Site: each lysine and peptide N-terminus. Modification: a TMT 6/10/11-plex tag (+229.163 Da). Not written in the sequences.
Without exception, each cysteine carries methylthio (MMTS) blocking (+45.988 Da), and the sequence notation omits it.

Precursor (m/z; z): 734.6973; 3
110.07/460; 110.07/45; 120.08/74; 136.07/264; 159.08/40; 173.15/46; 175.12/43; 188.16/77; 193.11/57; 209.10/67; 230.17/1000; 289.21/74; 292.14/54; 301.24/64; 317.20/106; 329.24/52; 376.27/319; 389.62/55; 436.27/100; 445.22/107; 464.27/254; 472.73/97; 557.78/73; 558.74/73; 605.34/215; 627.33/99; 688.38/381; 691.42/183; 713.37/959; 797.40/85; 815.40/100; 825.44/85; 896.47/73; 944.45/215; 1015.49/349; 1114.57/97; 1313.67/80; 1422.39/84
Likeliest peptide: SFYSTEAVQAHM(+15.99)NDK, probability 0.99
Modifications: oxidation on M12; Monoisotopic mass: 2201.0829 Da; Precursor mass error: -5.8 ppm; Cleavages seen: 10 of 14; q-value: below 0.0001; Precursor neutral mass: 2201.070 Da
Fragment assignments:
230.17	cleaved tag
713.37	precursor-CH4SO^3+
110.07	Imm-H
688.38	y4-CH4SO
1015.49	b7
376.27	y1
136.07	Imm-Y
464.27	b2
605.34	y3
944.45	b6
445.22	y5^2+
317.20	b1
815.40	b5
436.27	a2
627.33	b3
1114.57	b8
797.40	b5-H2O
825.44	y5-CH4SO
1313.67	b10
120.08	Imm-F
289.21	a1
896.47	y6-CH4SO
209.10	internal AH

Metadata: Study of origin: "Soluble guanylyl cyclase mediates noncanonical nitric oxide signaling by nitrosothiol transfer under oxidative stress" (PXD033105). Organisms in this study: Mus musculus and Rattus norvegicus. The digest was prepared with trypsin. The instrument in this experiment was Q Exactive HF.